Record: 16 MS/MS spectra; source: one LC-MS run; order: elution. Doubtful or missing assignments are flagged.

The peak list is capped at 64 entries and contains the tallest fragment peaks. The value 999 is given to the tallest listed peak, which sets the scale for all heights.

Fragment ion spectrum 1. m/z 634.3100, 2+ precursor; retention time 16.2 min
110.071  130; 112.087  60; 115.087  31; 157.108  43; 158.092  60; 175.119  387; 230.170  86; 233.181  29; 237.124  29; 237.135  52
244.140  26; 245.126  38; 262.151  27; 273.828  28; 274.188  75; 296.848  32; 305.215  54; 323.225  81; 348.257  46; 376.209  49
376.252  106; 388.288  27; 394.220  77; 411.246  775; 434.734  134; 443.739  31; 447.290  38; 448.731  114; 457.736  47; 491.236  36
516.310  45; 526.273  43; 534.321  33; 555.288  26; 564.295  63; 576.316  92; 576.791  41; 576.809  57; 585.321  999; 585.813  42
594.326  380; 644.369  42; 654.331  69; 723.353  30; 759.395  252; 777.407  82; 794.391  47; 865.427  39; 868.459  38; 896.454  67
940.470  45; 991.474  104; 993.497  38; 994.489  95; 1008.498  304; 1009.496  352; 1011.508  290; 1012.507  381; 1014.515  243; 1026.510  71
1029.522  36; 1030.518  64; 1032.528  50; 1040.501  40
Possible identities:
#1 [TMTpro]-AAS[Phospho]QDHVR [confident, 99%]
Modifications: a TMTpro tag on the N-terminus and phosphorylation on S3
Peaks accounted for: 110.071: imm(H), 112.087: imm(R-NH3), 157.108: y1-H2O+, 158.092: y1-NH3+, 175.119: y1+, 237.135: internal HV, 274.188: y2+, 305.215: intact tag, 348.257: a1+, 376.252: b1+, 394.220: y3-NH3+, 411.246: y3+, 447.290: b2+, 448.731: b6-H3PO4++, 516.310: b3-H3PO4+, 526.273: y4+, 585.321: precursor-H3PO4++, 644.369: b4-H3PO4+, 654.331: y5+, 723.353: y6-H3PO4+, 759.395: b5-H3PO4+, 794.391: y7-H3PO4+, 896.454: b6-H3PO4+

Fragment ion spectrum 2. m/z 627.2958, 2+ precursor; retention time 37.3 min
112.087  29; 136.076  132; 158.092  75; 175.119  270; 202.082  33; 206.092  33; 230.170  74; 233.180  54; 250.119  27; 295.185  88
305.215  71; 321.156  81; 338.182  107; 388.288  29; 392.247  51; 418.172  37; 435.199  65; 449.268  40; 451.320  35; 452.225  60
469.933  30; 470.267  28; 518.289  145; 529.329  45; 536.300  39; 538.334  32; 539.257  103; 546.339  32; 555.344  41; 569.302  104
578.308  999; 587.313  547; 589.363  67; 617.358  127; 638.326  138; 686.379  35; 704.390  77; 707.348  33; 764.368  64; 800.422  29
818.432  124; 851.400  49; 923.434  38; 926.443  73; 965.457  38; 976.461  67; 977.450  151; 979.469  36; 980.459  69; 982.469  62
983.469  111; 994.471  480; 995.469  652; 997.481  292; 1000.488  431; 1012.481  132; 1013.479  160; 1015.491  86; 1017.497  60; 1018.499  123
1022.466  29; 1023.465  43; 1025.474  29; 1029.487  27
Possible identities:
#1 [TMTpro]-SGS[Phospho]VSNYR [confident, 99%]
Modifications: a TMTpro tag on the N-terminus and phosphorylation on S3
Peaks accounted for: 112.087: imm(R-NH3), 136.076: imm(Y), 158.092: y1-NH3+, 175.119: y1+, 305.215: intact tag, 321.156: y2-NH3+, 338.182: y2+, 392.247: b1+, 435.199: y3-NH3+, 449.268: b2+, 452.225: y3+, 518.289: b3-H3PO4+, 539.257: y4+, 578.308: precursor-H3PO4++, 617.358: b4-H3PO4+, 638.326: y5+, 704.390: b5-H3PO4+, 707.348: y6-H3PO4+, 764.368: y7-H3PO4+, 818.432: b6-H3PO4+

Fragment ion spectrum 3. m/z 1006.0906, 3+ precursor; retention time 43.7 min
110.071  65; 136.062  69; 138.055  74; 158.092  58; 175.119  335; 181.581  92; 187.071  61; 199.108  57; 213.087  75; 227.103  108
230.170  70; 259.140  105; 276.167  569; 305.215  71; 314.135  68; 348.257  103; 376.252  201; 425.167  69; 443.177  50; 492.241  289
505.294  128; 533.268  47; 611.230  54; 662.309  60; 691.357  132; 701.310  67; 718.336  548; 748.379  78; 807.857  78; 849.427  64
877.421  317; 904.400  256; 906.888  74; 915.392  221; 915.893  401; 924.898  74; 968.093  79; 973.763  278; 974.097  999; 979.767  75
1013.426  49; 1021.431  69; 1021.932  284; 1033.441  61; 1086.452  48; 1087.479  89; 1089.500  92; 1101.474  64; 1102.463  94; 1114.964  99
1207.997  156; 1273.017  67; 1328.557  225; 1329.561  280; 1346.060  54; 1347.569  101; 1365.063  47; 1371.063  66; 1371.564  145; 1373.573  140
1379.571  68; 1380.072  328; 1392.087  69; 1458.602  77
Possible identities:
#1 [TMTpro]-AEGEGEPDSEREPES[Phospho]EGEPESETR [fairly confident, 95%]
Modifications: a TMTpro tag on the N-terminus and phosphorylation on S15
Peaks accounted for: 158.092: y1-NH3+, 175.119: y1+, 187.071: internal EG, 199.108: internal EP-CO, 213.087: internal PD, 227.103: internal EP, 259.140: y2-NH3+, 276.167: y2+, 305.215: intact tag, 314.135: internal PES, 348.257: a1+, 376.252: b1+, 443.177: internal EPES, 492.241: y4+, 505.294: b2+, 691.357: b4+, 701.310: y6-NH3+, 718.336: y6+, 748.379: b5+, 849.427: a6+, 877.421: b6+, 904.400: y8+, 915.392: y16-H3PO4++, 915.893: y16-H3PO4++ isotope, 1021.431: y18-H3PO4++, 1033.441: y9+, 1089.500: b8+, 1102.463: y10-H3PO4+, 1328.557: y12-H3PO4+, 1329.561: y12-H3PO4+ isotope

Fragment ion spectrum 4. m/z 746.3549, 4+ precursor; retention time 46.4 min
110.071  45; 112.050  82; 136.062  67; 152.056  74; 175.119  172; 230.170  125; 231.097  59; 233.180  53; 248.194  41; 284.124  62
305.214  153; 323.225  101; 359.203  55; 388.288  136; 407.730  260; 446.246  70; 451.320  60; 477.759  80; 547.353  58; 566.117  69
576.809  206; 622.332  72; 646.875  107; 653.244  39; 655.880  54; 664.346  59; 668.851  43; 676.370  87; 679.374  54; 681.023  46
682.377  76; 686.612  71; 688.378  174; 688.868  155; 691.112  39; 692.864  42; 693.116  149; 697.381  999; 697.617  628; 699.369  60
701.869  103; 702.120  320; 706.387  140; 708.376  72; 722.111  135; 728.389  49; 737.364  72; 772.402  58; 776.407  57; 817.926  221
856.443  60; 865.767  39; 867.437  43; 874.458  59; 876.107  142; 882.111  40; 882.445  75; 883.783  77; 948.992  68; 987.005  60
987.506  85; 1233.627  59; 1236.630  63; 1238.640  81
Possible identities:
#1 [TMTpro]-TEEARPSPAPGPGT[Phospho]PTGT[Phospho]PTRTPSR [leaning, 80%]
Peaks accounted for: 175.119: y1+, 305.214: intact tag, 359.203: y3+, 407.730: y7++, 446.246: b5++, 477.759: y9-H3PO4++, 576.809: y11-H3PO4++, 622.332: b9++, 664.346: b3+, 699.369: b11++, 776.407: b13++, 817.926: b14-H3PO4++, 874.458: b5-NH3+

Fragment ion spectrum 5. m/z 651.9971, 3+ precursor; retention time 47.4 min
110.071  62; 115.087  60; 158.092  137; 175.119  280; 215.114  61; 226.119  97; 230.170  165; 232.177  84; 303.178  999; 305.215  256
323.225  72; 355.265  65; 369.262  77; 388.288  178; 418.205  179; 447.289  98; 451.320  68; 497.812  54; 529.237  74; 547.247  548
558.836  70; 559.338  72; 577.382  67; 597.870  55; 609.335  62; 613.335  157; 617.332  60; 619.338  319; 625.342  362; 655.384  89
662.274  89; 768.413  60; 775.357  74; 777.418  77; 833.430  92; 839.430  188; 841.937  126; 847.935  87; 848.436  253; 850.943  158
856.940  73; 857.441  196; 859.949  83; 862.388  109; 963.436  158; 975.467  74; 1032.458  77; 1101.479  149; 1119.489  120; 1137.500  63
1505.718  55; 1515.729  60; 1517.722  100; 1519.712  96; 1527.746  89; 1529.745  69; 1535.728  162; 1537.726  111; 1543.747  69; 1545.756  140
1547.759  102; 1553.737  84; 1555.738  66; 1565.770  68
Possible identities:
#1 [TMTpro]-K[TMTpro]SS[Phospho]TSIDEDAGR [fairly confident, 90%]
#2 [TMTpro]-K[TMTpro]S[Phospho]STSIDEDAGR [doubtful, 5%]
Localization is not certain.
Modifications: a TMTpro tag on the N-terminus, a TMTpro tag on K1 and phosphorylation on S3
Peaks accounted for for the leading candidate: 158.092: y1-NH3+, 175.119: y1+, 215.114: y2-NH3+, 303.178: y3+, 305.215: intact tag, 369.262: b1++, 418.205: y4+, 447.289: b3-H3PO4++, 497.812: b4-H3PO4++, 529.237: y5-H2O+, 547.247: y5+, 597.870: b6-H3PO4++, 619.338: precursor-H3PO4+++, 655.384: b7-H3PO4++, 662.274: y6+, 775.357: y7+, 777.418: b9-H3PO4++, 862.388: y8+, 963.436: y9+, 1032.458: y10-H3PO4+, 1119.489: y11-H3PO4+

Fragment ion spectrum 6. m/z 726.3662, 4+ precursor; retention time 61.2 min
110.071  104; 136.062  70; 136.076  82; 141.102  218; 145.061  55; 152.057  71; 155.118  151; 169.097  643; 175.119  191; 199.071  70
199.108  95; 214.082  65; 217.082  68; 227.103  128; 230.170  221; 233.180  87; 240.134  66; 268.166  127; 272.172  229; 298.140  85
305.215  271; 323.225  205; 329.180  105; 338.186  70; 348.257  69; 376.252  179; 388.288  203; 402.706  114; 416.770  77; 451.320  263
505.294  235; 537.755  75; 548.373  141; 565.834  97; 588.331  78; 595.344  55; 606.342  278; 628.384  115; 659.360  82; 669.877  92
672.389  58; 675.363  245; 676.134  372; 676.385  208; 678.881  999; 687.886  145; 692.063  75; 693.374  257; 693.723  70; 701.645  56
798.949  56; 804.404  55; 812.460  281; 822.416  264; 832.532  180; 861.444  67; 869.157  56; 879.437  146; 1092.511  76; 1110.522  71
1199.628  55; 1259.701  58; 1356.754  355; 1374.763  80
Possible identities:
#1 [TMTpro]-AETSEGSGSAPAVPEASAS[Phospho]PK[TMTpro]QR [leaning, 80%]
#2 [TMTpro]-AETSEGSGSAPAVPEAS[Phospho]ASPK[TMTpro]QR [doubtful, 20%]
Localization is not certain.
Peaks accounted for for the leading candidate: 141.102: internal AP-CO, 145.061: internal GS, 169.097: internal AP, 175.119: y1+, 199.071: internal SE-H2O, 199.108: internal PE-CO, 217.082: internal SE, 227.103: internal PE, 240.134: internal APA, 268.166: internal PAV, 298.140: internal PEA, 305.215: intact tag, 348.257: a1+, 376.252: b1+, 416.770: y4++, 505.294: b2+, 565.834: y8-H3PO4++, 588.331: b3-H2O+, 606.342: b3+, 675.363: b4-H2O+, 678.881: y10-H3PO4++, 693.374: b4+, 804.404: b5-H2O+, 812.460: y13-H3PO4++, 822.416: b5+, 832.532: y4+, 861.444: y13++, 879.437: b6+, 1092.511: b9-H2O+, 1110.522: b9+, 1259.701: y9-H3PO4+, 1356.754: y10-H3PO4+

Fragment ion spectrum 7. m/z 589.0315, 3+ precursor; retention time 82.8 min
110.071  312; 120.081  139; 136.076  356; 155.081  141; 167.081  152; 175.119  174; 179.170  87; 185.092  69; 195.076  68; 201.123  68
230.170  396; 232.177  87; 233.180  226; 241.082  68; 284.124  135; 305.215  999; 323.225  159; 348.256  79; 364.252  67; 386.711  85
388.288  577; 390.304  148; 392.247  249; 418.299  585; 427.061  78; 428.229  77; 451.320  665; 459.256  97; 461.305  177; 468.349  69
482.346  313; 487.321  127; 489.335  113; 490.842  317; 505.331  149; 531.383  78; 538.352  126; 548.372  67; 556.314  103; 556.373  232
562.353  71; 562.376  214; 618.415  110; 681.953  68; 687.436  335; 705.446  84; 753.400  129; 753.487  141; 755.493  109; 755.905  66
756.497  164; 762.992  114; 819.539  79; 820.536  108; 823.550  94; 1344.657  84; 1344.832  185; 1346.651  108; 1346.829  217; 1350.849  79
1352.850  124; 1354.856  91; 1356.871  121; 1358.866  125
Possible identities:
#1 [TMTpro]-LSLS[Phospho]K[TMTpro]PK[TMTpro] [leaning, 70%]
#2 [TMTpro]-LSLS[Phospho]PK[TMTpro]K[TMTpro] [doubtful, 25%]
More than one sequence is compatible with the scan.
Peaks accounted for for the leading candidate: 305.215: intact tag, 390.304: a1+, 418.299: b1+, 451.320: y1+, 487.321: b2-H2O+, 490.842: y3++, 505.331: b2+, 548.372: y2+, 556.373: precursor-H3PO4+++, 618.415: b3+, 687.436: b4-H3PO4+

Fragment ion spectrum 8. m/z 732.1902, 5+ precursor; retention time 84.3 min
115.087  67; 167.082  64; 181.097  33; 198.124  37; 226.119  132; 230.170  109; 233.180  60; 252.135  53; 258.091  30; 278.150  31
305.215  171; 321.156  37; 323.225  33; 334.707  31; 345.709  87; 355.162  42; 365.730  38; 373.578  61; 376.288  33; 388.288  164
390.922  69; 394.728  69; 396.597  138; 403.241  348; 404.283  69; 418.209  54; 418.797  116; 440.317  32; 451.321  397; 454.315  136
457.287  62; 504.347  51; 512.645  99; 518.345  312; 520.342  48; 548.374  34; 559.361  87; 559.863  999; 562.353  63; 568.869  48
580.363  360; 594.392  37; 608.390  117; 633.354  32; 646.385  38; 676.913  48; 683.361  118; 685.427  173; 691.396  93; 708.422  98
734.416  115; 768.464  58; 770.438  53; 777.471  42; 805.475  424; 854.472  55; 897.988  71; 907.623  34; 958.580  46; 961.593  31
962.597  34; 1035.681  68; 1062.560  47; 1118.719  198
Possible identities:
#1 [TMTpro]-VK[TMTpro]AQT[Phospho]PPGPSLSGSK[TMTpro]S[Phospho]PC[Carbamidomethyl]PQEK[TMTpro] [leaning, 75%]
#2 [TMTpro]-VK[TMTpro]AQT[Phospho]PPGPSLSGS[Phospho]K[TMTpro]SPC[Carbamidomethyl]PQEK[TMTpro] [doubtful, 20%]
Localization is not certain.
Peaks accounted for for the leading candidate: 198.124: internal PQ-CO, 226.119: internal PQ, 252.135: internal PPG, 258.091: internal PC[Carbamidomethyl], 305.215: intact tag, 345.709: y3-H2O++, 355.162: internal PQE, 376.288: a1+, 394.728: y4-NH3++, 403.241: y4++, 404.283: b1+, 418.797: b2++, 451.321: y1+, 454.315: b3++, 504.347: internal K[TMTpro]A, 518.345: b4++, 520.342: internal SK[TMTpro], 559.863: b5-H3PO4++, 562.353: y2-H2O+, 580.363: y2+, 608.390: b6-H3PO4++, 685.427: b8-H3PO4++, 691.396: y3-NH3+, 708.422: y3+, 734.416: b8++, 777.471: b10-H3PO4++, 805.475: y4+, 854.472: y10-H3PO4++, 897.988: y11-H3PO4++, 907.623: b3+, 1035.681: b4+, 1062.560: y6+, 1118.719: b5-H3PO4+

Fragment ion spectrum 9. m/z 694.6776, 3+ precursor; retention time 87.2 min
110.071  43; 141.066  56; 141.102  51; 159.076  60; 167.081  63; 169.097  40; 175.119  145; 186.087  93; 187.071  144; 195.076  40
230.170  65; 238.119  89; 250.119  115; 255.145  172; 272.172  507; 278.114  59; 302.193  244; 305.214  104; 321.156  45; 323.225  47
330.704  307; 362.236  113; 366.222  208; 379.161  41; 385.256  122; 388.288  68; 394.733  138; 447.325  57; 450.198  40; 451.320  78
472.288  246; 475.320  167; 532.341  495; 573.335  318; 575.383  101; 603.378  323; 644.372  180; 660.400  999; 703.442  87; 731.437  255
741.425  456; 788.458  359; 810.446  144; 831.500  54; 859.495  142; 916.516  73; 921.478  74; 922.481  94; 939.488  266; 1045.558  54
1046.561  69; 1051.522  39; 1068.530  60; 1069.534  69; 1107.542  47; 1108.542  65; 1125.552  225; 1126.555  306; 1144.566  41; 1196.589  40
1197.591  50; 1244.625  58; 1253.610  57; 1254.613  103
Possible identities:
#1 [TMTpro]-GLGAGAGAGEES[Phospho]PATSLPR [confident, 99%]
Modifications: a TMTpro tag on the N-terminus and phosphorylation on S12
Peaks accounted for: 141.102: internal PA-CO, 159.076: internal GE-CO, 169.097: internal PA, 175.119: y1+, 186.087: internal GAG, 187.071: internal GE, 255.145: y2-NH3+, 272.172: y2+, 305.214: intact tag, 362.236: b1+, 385.256: y3+, 447.325: a2+, 472.288: y4+, 475.320: b2+, 532.341: b3+, 573.335: y5+, 575.383: a4+, 603.378: b4+, 644.372: y6+, 660.400: b5+, 703.442: a6+, 731.437: b6+, 741.425: y7+, 788.458: b7+, 810.446: y8-H3PO4+, 831.500: a8+, 859.495: b8+, 916.516: b9+, 939.488: y9-H3PO4+, 1045.558: b10+, 1046.561: b10+ isotope, 1068.530: y10-H3PO4+, 1069.534: y10-H3PO4+ isotope, 1125.552: y11-H3PO4+, 1126.555: y11-H3PO4+ isotope, 1196.589: y12-H3PO4+, 1197.591: y12-H3PO4+ isotope, 1253.610: y13-H3PO4+

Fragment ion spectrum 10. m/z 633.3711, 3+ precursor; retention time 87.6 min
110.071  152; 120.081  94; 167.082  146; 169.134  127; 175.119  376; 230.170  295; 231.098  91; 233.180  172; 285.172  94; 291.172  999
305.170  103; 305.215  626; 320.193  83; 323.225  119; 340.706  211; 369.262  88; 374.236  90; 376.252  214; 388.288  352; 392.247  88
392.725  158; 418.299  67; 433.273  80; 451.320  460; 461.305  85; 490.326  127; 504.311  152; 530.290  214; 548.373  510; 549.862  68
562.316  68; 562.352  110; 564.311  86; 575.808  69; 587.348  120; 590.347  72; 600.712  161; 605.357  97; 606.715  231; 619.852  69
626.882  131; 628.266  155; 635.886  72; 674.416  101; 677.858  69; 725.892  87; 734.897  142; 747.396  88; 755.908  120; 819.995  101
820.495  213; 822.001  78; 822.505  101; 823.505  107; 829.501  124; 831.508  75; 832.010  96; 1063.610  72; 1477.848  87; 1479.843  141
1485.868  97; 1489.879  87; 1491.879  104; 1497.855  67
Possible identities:
#1 [TMTpro]-K[TMTpro]LEFGS[Phospho]PK[TMTpro] [confident, 99%]
Modifications: a TMTpro tag on the N-terminus, a TMTpro tag on K1, phosphorylation on S6 and a TMTpro tag on K8
Peaks accounted for: 120.081: imm(F), 305.215: intact tag, 369.262: b1++, 451.320: y1+, 490.326: b3++, 548.373: y2+, 600.712: precursor-H3PO4+++, 626.882: b6-H3PO4++, 674.416: y4-H3PO4+, 1063.610: y7-H3PO4+

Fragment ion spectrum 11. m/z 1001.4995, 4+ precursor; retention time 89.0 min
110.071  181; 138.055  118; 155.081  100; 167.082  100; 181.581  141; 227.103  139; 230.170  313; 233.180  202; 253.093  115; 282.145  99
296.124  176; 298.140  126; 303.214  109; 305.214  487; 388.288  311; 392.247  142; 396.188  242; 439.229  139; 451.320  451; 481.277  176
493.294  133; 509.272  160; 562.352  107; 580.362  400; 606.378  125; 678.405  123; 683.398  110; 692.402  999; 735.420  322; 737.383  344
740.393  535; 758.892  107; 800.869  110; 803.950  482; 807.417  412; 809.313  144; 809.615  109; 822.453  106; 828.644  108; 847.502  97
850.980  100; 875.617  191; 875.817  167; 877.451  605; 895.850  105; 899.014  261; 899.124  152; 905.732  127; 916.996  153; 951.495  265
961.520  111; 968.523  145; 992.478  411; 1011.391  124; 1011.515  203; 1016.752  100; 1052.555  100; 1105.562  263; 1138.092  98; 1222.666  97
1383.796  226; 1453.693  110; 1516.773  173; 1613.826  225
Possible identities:
#1 [TMTpro]-STLESEK[TMTpro]PGS[Phospho]PEAAETSPPSNIIDHC[Carbamidomethyl]EK[TMTpro] [confident, 98%]
Modifications: a TMTpro tag on the N-terminus, a TMTpro tag on K7, phosphorylation on S10, carbamidomethylation on C26 and a TMTpro tag on K28
Peaks accounted for: 110.071: imm(H), 155.081: internal PG, 227.103: internal PE, 253.093: internal DH, 282.145: internal SPP, 298.140: internal PEA, 305.214: intact tag, 392.247: b1+, 396.188: internal PPSN, 439.229: y4++, 451.320: y1+, 493.294: b2+, 509.272: internal PPSNI, 562.352: y2-H2O+, 580.362: y2+, 606.378: b3+, 683.398: b7-H2O++, 692.402: b7++, 735.420: b4+, 740.393: y3+, 758.892: y10++, 803.950: b10-H3PO4++, 807.417: y11++, 822.453: b5+, 877.451: y4+, 916.996: b12-H3PO4++, 951.495: b6+, 992.478: y5+, 1052.555: b15-H3PO4++, 1105.562: y6+, 1383.796: b7+, 1516.773: y10+, 1613.826: y11+

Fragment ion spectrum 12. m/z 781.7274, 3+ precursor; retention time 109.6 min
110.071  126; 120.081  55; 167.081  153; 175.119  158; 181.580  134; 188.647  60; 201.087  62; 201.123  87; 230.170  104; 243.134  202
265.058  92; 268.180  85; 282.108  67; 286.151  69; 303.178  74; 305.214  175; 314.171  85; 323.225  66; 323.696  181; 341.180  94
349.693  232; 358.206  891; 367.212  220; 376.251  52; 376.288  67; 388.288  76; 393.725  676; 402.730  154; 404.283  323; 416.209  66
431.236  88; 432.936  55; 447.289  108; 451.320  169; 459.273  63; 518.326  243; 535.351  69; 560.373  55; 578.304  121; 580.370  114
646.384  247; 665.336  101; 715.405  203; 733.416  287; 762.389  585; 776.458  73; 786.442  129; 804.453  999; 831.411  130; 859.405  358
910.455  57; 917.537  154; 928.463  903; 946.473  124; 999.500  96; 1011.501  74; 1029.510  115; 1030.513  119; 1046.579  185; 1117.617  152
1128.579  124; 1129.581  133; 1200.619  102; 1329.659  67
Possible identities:
#1 [TMTpro]-VNQSALEAVTPS[Phospho]PSFQQR [fairly confident, 90%]
#2 [TMTpro]-VNQSALEAVT[Phospho]PSPSFQQR [doubtful, 10%]
Localization is not certain.
Modifications: a TMTpro tag on the N-terminus and phosphorylation on S12
Peaks accounted for for the leading candidate: 120.081: imm(F), 175.119: y1+, 201.087: internal EA, 201.123: internal VT, 243.134: internal LE, 265.058: internal PS[Phospho], 286.151: y2-NH3+, 303.178: y2+, 305.214: intact tag, 314.171: internal ALE, 376.288: a1+, 404.283: b1+, 416.209: y7-H3PO4++, 431.236: y3+, 518.326: b2+, 578.304: y4+, 646.384: b3+, 665.336: y5+, 715.405: b4-H2O+, 733.416: b4+, 762.389: y6+, 776.458: a5+, 786.442: b5-H2O+, 804.453: b5+, 831.411: y7-H3PO4+, 917.537: b6+, 928.463: y8-H3PO4+, 1029.510: y9-H3PO4+, 1030.513: y9-H3PO4+ isotope, 1046.579: b7+, 1117.617: b8+, 1128.579: y10-H3PO4+, 1129.581: y10-H3PO4+ isotope

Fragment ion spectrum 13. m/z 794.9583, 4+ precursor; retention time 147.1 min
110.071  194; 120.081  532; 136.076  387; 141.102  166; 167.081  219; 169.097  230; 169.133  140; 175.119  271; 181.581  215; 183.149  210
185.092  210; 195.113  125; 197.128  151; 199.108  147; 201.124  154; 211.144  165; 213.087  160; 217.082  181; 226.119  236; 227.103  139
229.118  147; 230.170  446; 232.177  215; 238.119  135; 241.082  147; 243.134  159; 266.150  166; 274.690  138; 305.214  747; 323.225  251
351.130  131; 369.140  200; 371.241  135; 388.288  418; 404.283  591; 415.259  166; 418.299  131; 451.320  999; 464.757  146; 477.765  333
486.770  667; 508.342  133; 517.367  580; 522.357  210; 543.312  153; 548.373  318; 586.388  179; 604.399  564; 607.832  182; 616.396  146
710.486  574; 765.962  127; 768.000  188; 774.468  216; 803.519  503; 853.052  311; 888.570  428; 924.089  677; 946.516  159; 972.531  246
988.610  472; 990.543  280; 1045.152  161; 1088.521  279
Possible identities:
#1 [TMTpro]-VLSTS[Phospho]TDLEAAVADALK[TMTpro]K[TMTpro]PVR [tentative, 55%]
#2 [TMTpro]-VLST[Phospho]STDLEAAVADALK[TMTpro]K[TMTpro]PVR [doubtful, 30%]
#3 [TMTpro]-VLSTST[Phospho]DLEAAVADALK[TMTpro]K[TMTpro]PVR [doubtful, 5%]
Localization is not certain.
Peaks accounted for for the leading candidate: 175.119: y1+, 305.214: intact tag, 371.241: y3+, 404.283: b1+, 517.367: b2+, 586.388: b3-H2O+, 604.399: b3+, 616.396: y12+++, 710.486: y7++, 768.000: y8++, 774.468: b5-H3PO4+, 803.519: y9++, 853.052: y10++, 888.570: y11++, 924.089: y12++, 988.610: y13++, 990.543: b7-H3PO4+, 1045.152: y14++, 1088.521: b7+

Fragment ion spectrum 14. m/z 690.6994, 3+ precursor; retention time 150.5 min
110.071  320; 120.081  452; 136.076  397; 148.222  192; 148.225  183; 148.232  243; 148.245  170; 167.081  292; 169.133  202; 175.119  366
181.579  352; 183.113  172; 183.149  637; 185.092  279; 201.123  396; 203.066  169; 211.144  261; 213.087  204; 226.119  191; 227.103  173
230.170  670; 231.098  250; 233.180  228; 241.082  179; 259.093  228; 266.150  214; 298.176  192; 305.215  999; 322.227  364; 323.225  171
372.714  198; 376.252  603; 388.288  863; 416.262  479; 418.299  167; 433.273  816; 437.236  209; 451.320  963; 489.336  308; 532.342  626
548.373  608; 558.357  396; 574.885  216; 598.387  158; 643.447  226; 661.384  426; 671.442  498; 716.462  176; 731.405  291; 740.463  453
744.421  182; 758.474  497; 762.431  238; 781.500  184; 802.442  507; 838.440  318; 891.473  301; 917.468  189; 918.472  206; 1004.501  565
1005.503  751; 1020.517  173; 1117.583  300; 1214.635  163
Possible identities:
#1 [TMTpro]-ALS[Phospho]ISPLSDASLDLQR [confident, 98%]
Modifications: a TMTpro tag on the N-terminus and phosphorylation on S3
Peaks accounted for: 175.119: y1+, 266.150: y4++, 298.176: internal ISP, 305.215: intact tag, 376.252: b1+, 416.262: y3+, 489.336: b2+, 558.357: b3-H3PO4+, 671.442: b4-H3PO4+, 731.405: y6+, 758.474: b5-H3PO4+, 802.442: y7+, 838.440: b5-H2O+, 917.468: y8+, 918.472: y8+ isotope, 1004.501: y9+, 1117.583: y10+, 1214.635: y11+

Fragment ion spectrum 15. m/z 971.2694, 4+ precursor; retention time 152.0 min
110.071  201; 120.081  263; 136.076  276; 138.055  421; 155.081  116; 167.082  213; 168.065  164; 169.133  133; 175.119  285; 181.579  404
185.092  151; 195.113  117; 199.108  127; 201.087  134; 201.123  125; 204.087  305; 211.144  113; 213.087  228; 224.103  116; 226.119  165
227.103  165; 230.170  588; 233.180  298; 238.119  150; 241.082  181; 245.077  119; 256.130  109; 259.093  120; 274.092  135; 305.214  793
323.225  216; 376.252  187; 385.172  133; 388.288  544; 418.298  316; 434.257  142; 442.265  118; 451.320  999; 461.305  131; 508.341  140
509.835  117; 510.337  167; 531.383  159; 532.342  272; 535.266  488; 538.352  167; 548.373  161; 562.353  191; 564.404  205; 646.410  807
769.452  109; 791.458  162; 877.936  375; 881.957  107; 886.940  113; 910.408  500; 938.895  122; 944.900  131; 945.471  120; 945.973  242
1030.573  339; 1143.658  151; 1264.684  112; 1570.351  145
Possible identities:
#1 [TMTpro]-LLDPSAEIIVLK[TMTpro]EPPTIRPNS[Phospho]PYDLC[Carbamidomethyl]SR [leaning, 80%]
#2 [TMTpro]-LLDPSAEIIVLK[TMTpro]EPPT[Phospho]IRPNSPYDLC[Carbamidomethyl]SR [doubtful, 10%]
Localization is not certain.
Peaks accounted for for the leading candidate: 136.076: imm(Y), 175.119: y1+, 238.119: internal PSA-H2O, 256.130: internal PSA, 305.214: intact tag, 385.172: internal PSAE, 418.298: b1+, 531.383: b2+, 535.266: y4+, 646.410: b3+, 877.936: y15-H3PO4++, 910.408: y7+, 1030.573: b7+, 1143.658: b8+, 1264.684: y19-H3PO4++

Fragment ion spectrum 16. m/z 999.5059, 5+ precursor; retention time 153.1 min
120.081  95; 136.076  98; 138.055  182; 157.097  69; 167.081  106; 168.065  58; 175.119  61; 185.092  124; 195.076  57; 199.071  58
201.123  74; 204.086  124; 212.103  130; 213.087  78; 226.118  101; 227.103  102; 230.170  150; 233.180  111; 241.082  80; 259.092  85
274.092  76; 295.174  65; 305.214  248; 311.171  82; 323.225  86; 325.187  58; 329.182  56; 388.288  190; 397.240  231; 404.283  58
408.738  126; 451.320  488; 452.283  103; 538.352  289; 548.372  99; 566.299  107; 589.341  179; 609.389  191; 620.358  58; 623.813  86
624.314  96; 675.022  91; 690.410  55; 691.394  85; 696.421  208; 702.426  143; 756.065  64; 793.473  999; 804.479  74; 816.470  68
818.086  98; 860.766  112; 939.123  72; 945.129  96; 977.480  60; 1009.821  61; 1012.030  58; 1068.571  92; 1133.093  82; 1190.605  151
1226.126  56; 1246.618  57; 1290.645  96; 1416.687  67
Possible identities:
#1 [TMTpro]-FHINWEDNTEK[TMTpro]LEDAESSNPNLQSLLS[Phospho]TDALPSASK[TMTpro] [doubtful, 25%]
#2 [TMTpro]-FHINWEDNTEK[TMTpro]LEDAESSNPNLQS[Phospho]LLSTDALPSASK[TMTpro] [doubtful, 20%]
#3 [TMTpro]-FHINWEDNTEK[TMTpro]LEDAESS[Phospho]NPNLQSLLSTDALPSASK[TMTpro] [doubtful, 15%]
#4 [TMTpro]-FHINWEDNTEK[TMTpro]LEDAESSNPNLQSLLST[Phospho]DALPSASK[TMTpro] [doubtful, 15%]
Localization is not certain.
Peaks accounted for for the leading candidate: 120.081: imm(F), 157.097: internal PS-CO, 167.081: internal PS-H2O, 185.092: internal PS, 201.123: internal SL, 212.103: internal NP, 295.174: b2++, 305.214: intact tag, 311.171: internal LQS-H2O, 325.187: internal PNL, 329.182: internal LQS, 397.240: y5++, 408.738: b4++, 451.320: y1+, 452.283: b1+, 538.352: y2+, 566.299: b6++, 589.341: b2+, 609.389: y3+, 623.813: b7++, 624.314: b7++ isotope, 675.022: b11+++, 696.421: y4+, 702.426: b3+, 793.473: y5+, 804.479: internal EK[TMTpro]LE, 816.470: b4+, 860.766: b16+++, 1012.030: b11++, 1068.571: b12++, 1133.093: b13++, 1190.605: b14++, 1226.126: b15++, 1246.618: b7+, 1290.645: b16++

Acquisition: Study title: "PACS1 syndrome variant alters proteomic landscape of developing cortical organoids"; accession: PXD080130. Source organism: Homo sapiens. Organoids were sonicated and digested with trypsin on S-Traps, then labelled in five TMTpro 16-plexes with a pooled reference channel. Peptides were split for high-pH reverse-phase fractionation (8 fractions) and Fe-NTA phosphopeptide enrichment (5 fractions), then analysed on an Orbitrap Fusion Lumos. Sample details: material: cortical organoids. The sample was digested using trypsin. Run on Orbitrap Fusion Lumos, fragmented with HCD.